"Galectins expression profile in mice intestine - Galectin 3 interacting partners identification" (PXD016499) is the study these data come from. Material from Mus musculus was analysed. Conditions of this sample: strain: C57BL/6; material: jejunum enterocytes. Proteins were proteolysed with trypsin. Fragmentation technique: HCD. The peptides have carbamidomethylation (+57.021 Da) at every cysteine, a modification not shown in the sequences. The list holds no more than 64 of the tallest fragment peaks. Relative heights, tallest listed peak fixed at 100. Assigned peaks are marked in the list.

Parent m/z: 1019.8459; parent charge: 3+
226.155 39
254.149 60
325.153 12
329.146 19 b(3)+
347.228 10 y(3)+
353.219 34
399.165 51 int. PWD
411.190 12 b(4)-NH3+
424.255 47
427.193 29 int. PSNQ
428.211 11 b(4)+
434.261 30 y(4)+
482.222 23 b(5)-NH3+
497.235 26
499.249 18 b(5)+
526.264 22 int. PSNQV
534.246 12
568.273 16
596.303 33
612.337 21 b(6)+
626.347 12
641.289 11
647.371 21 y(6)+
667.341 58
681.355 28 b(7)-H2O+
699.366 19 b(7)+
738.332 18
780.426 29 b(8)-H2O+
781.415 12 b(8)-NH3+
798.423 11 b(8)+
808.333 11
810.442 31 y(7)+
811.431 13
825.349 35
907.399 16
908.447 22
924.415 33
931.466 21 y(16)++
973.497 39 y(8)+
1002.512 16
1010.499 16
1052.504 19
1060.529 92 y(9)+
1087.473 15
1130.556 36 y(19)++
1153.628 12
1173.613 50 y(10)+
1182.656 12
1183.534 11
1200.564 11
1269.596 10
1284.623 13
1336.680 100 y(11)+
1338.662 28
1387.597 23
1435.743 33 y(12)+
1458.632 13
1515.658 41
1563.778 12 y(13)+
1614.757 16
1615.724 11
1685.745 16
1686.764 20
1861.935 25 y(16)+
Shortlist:
- QAEVALSVPWDPSNQVYLSYYNVSSLK [near certain, 99%]
Calculated monoisotopic mass: 3056.5131 Da | Mass error: +0.9 ppm | Explained intensity: 50% | Protein match: Acyl-coenzyme A thioesterase 11 (Acot11, Q8VHQ9) | Location: 371-397 | Protein's organism: Mus musculus | Neutral mass: 3056.516 Da | Stretches of unproven order: Q1-E3, P9-D11, P12-N14, N22-V23, S25-K27